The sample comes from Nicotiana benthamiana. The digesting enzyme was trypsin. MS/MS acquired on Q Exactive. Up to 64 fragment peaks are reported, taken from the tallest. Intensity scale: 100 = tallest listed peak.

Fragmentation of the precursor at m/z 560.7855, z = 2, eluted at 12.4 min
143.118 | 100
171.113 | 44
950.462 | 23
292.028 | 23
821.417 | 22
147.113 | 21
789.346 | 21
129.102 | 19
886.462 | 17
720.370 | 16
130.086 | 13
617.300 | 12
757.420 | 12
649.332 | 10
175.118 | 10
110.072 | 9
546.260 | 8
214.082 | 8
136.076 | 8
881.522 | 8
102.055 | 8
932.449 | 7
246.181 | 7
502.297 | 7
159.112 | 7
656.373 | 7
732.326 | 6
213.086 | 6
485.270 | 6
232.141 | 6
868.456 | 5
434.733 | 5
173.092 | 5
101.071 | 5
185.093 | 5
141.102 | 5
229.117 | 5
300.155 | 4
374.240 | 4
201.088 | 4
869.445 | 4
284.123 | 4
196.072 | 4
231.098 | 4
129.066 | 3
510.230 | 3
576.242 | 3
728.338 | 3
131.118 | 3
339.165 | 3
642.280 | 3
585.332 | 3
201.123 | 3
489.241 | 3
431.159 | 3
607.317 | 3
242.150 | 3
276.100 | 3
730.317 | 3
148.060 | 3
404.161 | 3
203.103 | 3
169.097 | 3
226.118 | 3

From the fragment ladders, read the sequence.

The neutral mass calculated from the precursor m/z 560.7855 and charge 2+ is 1119.556 Da.

y ladder, read from the C-terminal end, beginning with water plus a proton (19.018):
y1 147.113: +128.095 = K
y2 246.181: +99.068 = V
y3 374.240: +128.059 = Q
y4 502.297: +128.057 = Q
y5 649.332: +147.035 = M(+15.99)
y6 720.370: +71.038 = A
y7 821.417: +101.047 = T
y8 950.462: +129.045 = E
Mass difference, last y ion to MH+: 170.10 = a gap that fits A + V, or G + L/I (order open)

b fragments, read from the N-terminus, starting with one proton (1.007):
b2 171.113: +170.106 = a gap that fits A + V, or G + L/I (order open)
b3 300.155: +129.042 = E

Reading, N- to C-terminus: [170.106]ETAM[+15.9949]QQVK (unresolved stretches are given as masses).

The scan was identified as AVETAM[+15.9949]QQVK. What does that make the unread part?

The gap of 170.106 is AV, calculated 170.106.
Peptide mass: 1119.559 Da (calculated).

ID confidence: 99%
Labelled peaks:
143.118	a2
171.113	b2
950.462	y8
821.417	y7
147.113	y1
129.102	y1-H2O
886.462	y8-CH4SO
720.370	y6
130.086	y1-NH3
757.420	y7-CH4SO
649.332	y5
102.055	imm. E
932.449	y8-H2O
246.181	y2
502.297	y4
656.373	y6-CH4SO
213.086	int ET-H2O
485.270	y4-NH3
173.092	int TA
101.071	imm. Q
229.117	int VE
300.155	b3
374.240	y3
231.098	int ET
585.332	y5-CH4SO
201.123	int VE-CO
276.100	int M[+15.9949]Q
404.161	int M[+15.9949]QQ
203.103	int ET-CO
Probably mixed in: GSSVGDAGGAADR, charge 2, m/z 560.25; its peaks: y1 175.118, y5 489.241, y6 546.260, y7 617.300, y8 732.326, y9 789.346